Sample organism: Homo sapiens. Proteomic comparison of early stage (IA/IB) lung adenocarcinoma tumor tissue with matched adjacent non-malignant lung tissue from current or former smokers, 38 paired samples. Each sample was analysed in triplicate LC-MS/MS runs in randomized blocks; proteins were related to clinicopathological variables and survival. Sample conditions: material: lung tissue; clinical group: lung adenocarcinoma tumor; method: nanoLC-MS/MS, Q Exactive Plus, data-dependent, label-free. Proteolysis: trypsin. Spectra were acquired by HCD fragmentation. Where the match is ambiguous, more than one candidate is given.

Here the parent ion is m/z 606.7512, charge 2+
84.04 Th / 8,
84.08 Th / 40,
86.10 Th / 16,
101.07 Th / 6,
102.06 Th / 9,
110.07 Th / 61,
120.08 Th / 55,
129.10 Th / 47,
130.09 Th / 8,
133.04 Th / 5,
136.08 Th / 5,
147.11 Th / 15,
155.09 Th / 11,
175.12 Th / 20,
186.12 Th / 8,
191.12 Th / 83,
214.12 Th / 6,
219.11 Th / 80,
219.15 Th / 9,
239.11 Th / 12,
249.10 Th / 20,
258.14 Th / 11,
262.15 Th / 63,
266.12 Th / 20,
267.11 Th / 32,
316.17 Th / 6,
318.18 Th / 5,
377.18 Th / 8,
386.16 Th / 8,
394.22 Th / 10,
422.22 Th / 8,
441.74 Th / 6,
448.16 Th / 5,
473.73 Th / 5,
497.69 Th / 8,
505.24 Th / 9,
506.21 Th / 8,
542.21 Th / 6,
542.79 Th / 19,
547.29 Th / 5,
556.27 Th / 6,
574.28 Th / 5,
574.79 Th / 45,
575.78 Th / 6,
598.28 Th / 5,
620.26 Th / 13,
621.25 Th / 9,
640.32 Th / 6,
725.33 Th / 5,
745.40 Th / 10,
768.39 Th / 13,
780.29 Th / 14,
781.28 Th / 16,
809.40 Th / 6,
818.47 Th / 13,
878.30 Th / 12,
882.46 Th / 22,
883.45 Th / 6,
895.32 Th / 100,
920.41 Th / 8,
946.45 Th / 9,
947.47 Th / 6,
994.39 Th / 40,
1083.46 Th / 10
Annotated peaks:
175.12  y1+
262.15  y2+
377.18  y3+
621.25  y5+
781.28  y6+
895.32  y7+
448.16  y7++
994.39  y8+
497.69  y8++
219.11  b2+
318.18  b3+
878.30  y7-NH3+
191.12  a2+
186.12  int VN-CO
214.12  int VN
84.04  Imm-E-H2O
102.06  Imm-E
120.08  Imm-F
133.04  Imm-C(cam)
Interpretation: AFVNC[+57.0215]DEN[+0.9840]SR - 95%
PTMs: carbamidomethylation on C5 and deamidation on N8
Protein: Polymeric immunoglobulin receptor (PIGR, P01833)
Position in protein: 516-525
Organism: Homo sapiens
Neutral mass: 1211.488 Da